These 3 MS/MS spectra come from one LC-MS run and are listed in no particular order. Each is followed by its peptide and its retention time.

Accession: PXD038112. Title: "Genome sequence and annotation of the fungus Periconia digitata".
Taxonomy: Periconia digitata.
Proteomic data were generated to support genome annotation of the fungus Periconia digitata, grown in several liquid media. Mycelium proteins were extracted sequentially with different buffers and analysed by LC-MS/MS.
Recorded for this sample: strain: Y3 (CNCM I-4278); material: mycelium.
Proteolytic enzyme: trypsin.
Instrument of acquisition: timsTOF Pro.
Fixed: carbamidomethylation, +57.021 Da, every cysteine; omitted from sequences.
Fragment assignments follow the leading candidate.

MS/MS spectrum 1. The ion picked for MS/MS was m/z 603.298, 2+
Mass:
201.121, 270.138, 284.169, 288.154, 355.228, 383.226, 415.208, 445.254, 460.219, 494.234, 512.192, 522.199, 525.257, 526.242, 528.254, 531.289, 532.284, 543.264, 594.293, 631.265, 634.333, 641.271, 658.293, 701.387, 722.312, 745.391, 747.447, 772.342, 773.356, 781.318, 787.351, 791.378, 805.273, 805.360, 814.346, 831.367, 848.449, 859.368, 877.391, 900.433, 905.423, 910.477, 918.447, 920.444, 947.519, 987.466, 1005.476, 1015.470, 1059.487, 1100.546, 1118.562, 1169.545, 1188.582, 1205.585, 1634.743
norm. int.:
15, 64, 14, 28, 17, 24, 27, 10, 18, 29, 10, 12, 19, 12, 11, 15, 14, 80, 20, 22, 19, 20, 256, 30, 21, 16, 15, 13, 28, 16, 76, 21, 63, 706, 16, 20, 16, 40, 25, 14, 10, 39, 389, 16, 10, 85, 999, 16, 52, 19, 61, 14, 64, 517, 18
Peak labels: {"284.17": "y2", "415.21": "y3", "543.26": "y4", "658.29": "y5", "805.36": "y6", "918.45": "y7", "1005.48": "y8", "1118.56": "y9", "201.12": "b2", "288.15": "b3", "791.38": "b7", "1059.49": "b9", "525.26": "y4-H2O", "526.24": "y4-NH3", "641.27": "y5-NH3", "787.35": "y6-H2O", "900.43": "y7-H2O", "987.47": "y8-H2O", "494.23": "y8-H2O++", "1100.55": "y9-H2O", "270.14": "b3-H2O", "383.23": "b4-H2O", "594.29": "precursor-H2O++", "1205.59": "precursor", "512.19": "internal-DQMH", "522.20": "internal-FDQM"}
Top hit: SLSLFDQMHK (confidence 99%)
Recorded at 25.8 min

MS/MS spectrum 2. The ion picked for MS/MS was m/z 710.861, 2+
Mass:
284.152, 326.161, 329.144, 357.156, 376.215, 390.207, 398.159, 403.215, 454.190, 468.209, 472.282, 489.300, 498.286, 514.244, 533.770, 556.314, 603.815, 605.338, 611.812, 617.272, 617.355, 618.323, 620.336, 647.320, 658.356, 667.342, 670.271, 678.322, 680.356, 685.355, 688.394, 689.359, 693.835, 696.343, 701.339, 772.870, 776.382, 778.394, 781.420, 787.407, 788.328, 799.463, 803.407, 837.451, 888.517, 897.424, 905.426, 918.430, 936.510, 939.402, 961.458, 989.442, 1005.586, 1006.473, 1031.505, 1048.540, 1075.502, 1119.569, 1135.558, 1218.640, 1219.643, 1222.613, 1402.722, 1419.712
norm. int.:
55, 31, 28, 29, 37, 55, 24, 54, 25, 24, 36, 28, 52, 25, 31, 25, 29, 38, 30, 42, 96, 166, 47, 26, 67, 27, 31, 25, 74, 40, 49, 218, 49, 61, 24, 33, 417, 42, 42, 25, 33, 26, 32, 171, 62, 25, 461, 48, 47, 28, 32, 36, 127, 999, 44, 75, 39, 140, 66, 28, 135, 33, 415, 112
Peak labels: {"390.21": "y3", "618.32": "y5", "689.36": "y6", "776.38": "y7", "905.43": "y8", "1006.47": "y9", "1119.57": "y10", "1218.64": "y11", "803.41": "b8", "918.43": "b9", "1031.51": "b10", "989.44": "y9-NH3", "498.29": "b5-H2O"}
Top hit: TTVITESADISQR (confidence 99%)
Recorded at 19.1 min

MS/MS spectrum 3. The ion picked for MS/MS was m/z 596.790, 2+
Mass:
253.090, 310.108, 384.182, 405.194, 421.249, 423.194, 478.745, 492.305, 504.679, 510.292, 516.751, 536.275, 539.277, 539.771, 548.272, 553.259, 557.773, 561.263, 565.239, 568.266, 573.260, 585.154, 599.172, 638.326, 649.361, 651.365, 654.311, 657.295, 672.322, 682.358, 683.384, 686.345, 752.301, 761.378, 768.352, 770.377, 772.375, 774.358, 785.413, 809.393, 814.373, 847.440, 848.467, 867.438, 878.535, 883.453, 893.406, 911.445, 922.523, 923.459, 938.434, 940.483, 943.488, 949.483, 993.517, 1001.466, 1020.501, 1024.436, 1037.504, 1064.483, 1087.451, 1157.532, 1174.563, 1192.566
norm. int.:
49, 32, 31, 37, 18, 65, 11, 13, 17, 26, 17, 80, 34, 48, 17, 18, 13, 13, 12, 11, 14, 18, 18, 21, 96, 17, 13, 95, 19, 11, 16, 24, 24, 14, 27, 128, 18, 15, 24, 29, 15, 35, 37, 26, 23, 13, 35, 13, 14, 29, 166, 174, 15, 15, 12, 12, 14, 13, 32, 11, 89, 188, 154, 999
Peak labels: {"384.18": "y3", "657.30": "y5", "770.38": "y6", "883.45": "y7", "940.48": "y8", "539.28": "y9++", "253.09": "b2", "310.11": "b3", "423.19": "b4", "536.28": "b5", "649.36": "b6", "809.39": "b7", "405.19": "b7++", "938.43": "b8", "1037.50": "b9", "1192.57": "precursor", "421.25": "internal-HGLL"}
Top hit: DHGLLLCEVH (confidence 99%)
Recorded at 23.9 min